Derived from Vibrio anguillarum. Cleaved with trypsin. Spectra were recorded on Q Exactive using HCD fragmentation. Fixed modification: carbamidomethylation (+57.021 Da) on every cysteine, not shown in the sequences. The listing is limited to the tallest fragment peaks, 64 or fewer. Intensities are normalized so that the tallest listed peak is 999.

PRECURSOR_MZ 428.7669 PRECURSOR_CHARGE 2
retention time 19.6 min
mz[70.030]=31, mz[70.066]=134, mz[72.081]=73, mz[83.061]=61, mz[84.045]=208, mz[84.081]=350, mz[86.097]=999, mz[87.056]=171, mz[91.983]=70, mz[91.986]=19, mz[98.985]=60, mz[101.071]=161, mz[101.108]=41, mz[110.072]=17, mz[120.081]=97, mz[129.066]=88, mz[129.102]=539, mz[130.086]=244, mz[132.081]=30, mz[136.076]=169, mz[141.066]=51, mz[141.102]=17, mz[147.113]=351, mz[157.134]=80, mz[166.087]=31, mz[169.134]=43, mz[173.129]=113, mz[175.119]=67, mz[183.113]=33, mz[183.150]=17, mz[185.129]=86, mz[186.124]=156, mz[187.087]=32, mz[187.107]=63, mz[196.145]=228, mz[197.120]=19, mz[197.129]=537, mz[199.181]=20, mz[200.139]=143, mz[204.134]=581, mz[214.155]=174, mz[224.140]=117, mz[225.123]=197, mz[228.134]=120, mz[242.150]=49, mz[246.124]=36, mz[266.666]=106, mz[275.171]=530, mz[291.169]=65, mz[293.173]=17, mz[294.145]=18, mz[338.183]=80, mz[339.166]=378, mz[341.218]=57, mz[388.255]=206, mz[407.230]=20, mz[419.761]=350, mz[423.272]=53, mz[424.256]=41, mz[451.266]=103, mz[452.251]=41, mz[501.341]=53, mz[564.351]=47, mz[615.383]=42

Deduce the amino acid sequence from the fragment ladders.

A neutral mass of 855.519 Da follows from the precursor at m/z 428.7669 with charge 2+.

Series: y; read from: C-terminus; start: water plus a proton (19.018):
y1 147.113: +128.095 = K
y2 204.134: +57.021 = G
y3 275.171: +71.037 = A
y4 388.255: +113.084 = L/I
y5 501.341: +113.086 = L/I
y6 615.383: +114.042 = N
Beyond the last y ion, up to the whole peptide (MH+): 241.14 = maybe L/I + Q; order not shown

These singly charged ions give only part of the sequence: {241.14}NLLAGK. Any L could be I.

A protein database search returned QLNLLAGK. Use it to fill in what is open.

QL accounts for the 241.14 gap (calc. 241.143).
The whole peptide comes to 855.518 Da, against 855.519 measured.

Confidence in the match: almost certain, 99%
Peak identities: 84.045 (imm(Q-NH3)) | 84.081 (imm(K-NH3)) | 86.097 (imm(L/I)) | 87.056 (imm(N)) | 101.071 (a1) | 101.108 (imm(K)) | 129.066 (AG internal) | 129.102 (y1-H2O) | 130.086 (y1-NH3) | 147.113 (y1) | 157.134 (LA-CO internal) | 185.129 (LA internal) | 186.124 (y2-H2O) | 187.107 (y2-NH3) | 200.139 (LN-CO internal) | 204.134 (y2) | 214.155 (a2) | 224.140 (b2-H2O) | 225.123 (b2-NH3) | 228.134 (LN internal) | 242.150 (b2) | 275.171 (y3) | 338.183 (b3-H2O) | 339.166 (b3-NH3) | 341.218 (LNL internal) | 388.255 (y4) | 419.761 (prec-H2O^2+) | 451.266 (b4-H2O) | 452.251 (b4-NH3) | 501.341 (y5) | 564.351 (b5-H2O) | 615.383 (y6)